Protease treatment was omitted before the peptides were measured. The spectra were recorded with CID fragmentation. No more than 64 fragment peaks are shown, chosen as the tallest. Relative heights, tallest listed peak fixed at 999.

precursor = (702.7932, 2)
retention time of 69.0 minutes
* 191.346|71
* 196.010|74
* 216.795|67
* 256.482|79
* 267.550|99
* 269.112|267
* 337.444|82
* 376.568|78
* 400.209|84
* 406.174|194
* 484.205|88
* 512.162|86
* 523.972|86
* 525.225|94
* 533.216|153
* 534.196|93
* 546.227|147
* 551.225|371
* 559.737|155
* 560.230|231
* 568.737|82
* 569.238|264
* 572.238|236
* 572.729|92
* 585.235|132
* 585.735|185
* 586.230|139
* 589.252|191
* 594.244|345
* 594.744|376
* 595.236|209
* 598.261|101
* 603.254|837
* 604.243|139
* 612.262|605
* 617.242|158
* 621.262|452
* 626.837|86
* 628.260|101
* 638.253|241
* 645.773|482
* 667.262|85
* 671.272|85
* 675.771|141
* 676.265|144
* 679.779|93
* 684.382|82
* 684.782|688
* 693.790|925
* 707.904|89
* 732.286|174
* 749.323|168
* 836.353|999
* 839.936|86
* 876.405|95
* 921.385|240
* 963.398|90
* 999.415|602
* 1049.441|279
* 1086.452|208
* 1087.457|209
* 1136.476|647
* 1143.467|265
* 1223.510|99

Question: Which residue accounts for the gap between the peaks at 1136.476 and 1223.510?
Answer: Here the gap is 87.034, a match for serine (S) with its residue mass of 87.032.

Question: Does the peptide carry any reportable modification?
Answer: Negative.

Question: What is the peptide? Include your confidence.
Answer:
#1 GGFGSYSQHQSSY: secure, 99%

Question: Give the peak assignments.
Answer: 269.112: y2 | 484.205: y4 | 621.262: y5 | 749.323: y6 | 836.353: y7 | 999.415: y8 | 1086.452: y9 | 1143.467: y10 | 572.238: y10++ | 645.773: y11++ | 406.174: b5 | 569.238: b6 | 921.385: b9 | 1049.441: b10 | 525.225: b10++ | 1136.476: b11 | 568.737: b11++ | 1223.510: b12 | 612.262: b12++ | 603.254: y5-H2O | 604.243: y5-NH3 | 732.286: y6-NH3 | 551.225: b6-H2O | 638.253: b7-H2O | 559.737: b11-H2O++ | 560.230: b11-NH3++ | 693.790: precursor-H2O++ | 1087.457: y9 iso1

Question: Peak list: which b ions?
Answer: b5, b6, b9, b10, b11 and b12.

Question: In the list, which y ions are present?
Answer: y2, y4, y5, y6, y7, y8, y9, y10 and y11.